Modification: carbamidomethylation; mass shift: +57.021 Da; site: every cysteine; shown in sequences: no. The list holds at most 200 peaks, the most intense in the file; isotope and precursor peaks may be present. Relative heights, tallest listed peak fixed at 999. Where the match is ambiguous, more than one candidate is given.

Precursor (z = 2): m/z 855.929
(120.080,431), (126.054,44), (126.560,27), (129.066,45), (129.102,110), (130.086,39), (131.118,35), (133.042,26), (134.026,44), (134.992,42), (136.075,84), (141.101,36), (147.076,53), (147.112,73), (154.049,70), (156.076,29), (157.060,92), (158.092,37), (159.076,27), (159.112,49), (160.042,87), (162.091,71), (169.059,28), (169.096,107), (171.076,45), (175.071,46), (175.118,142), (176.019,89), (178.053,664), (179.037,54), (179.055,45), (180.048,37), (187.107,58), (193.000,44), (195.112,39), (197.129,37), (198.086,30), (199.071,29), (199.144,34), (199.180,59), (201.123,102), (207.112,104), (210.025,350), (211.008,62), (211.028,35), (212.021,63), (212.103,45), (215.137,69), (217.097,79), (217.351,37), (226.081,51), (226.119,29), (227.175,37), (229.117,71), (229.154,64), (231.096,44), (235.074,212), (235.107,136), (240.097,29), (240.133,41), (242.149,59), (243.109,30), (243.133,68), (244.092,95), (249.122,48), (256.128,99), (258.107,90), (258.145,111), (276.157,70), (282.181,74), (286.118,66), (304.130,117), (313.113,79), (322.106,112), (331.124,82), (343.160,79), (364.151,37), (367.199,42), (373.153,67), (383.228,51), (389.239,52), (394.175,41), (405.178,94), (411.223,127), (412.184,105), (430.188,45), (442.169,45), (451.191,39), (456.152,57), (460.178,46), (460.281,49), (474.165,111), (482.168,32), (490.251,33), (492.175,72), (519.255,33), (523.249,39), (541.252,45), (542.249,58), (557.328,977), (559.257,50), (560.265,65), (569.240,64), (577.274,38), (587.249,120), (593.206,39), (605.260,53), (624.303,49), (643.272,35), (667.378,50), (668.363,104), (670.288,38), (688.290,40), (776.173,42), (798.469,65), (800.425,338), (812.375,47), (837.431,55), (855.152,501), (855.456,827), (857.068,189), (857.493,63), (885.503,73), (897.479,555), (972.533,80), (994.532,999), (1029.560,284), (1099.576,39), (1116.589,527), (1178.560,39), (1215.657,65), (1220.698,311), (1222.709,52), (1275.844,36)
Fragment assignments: y5 (557.328) | y11 (1116.589) | imm. F (120.080) | y10 (1029.560) | b2 (235.107) | internal PALE (411.223) | b3-H2O (304.130) | y2-H2O (258.145) | y1-H2O (129.102) | a2 (207.112) | y6-NH3 (668.363) | y9 (972.533) | b2-H2O (217.097) | internal PAL (282.181) | y8 (885.503) | y1 (147.112) | y2 (276.157) | y7 (798.469) | y12 (1215.657) | y3 (389.239) | y6-H2O (667.378) | y4 (460.281) | y1-NH3 (130.086)
Candidate sequences:
1) FSSSSVSGSSLQPALEK	confident
Mods: none; Calculated mass: 1709.8472 Da; Bonds covered: 12 of 16; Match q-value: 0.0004; Protein match: Acrosomal protein KIAA1210 (Kiaa1210, E9Q0C6); Neutral mass: 1709.843 Da

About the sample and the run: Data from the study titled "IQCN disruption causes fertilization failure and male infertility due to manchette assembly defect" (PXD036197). Material from Mus musculus was analysed. Experimental condition: strain: C57BL/6J; material: testis; time: 8 weeks of age; extract: calmodulin immunoprecipitation eluate. Proteins were cut into peptides with trypsin. Recorded on Q Exactive HF. Charge deconvolution was applied to those fragments whose charge was readable.